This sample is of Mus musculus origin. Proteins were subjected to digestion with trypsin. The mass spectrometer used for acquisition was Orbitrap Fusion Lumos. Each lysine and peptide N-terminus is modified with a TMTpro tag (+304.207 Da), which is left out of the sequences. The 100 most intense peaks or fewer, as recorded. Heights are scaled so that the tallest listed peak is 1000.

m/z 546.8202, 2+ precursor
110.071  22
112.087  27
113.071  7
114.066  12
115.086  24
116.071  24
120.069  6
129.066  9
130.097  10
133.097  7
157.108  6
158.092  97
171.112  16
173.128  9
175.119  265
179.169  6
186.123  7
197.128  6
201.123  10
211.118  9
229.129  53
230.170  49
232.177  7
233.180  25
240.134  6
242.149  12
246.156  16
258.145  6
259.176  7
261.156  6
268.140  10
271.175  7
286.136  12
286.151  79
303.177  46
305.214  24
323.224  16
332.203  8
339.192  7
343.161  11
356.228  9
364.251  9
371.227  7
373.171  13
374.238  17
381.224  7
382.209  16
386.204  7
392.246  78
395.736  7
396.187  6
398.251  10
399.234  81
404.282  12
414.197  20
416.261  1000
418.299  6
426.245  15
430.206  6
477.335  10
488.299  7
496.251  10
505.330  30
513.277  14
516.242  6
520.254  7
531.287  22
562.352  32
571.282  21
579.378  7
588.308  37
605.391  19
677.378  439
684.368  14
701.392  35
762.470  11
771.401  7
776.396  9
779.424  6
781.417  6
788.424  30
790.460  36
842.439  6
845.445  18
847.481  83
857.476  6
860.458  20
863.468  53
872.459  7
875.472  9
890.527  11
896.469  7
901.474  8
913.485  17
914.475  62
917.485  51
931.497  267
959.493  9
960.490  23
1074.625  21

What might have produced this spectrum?
1) SIGDLGAR: 99%

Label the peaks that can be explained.
112.087,imm R-NH3
129.066,GA internal
157.108,y1-H2O
158.092,y1-NH3
171.112,IG internal
175.119,y1
229.129,y2-NH3
242.149,LGA internal
246.156,y2
286.151,y3-NH3
303.177,y3
305.214,intact tag
343.161,GDLG internal
364.251,a1
392.246,b1
398.251,y4-H2O
399.234,y4-NH3
416.261,y4
477.335,a2
505.330,b2
513.277,y5-H2O
531.287,y5
562.352,b3
571.282,y6-NH3
588.308,y6
677.378,b4
684.368,y7-NH3
701.392,y7
762.470,a5
790.460,b5
847.481,b6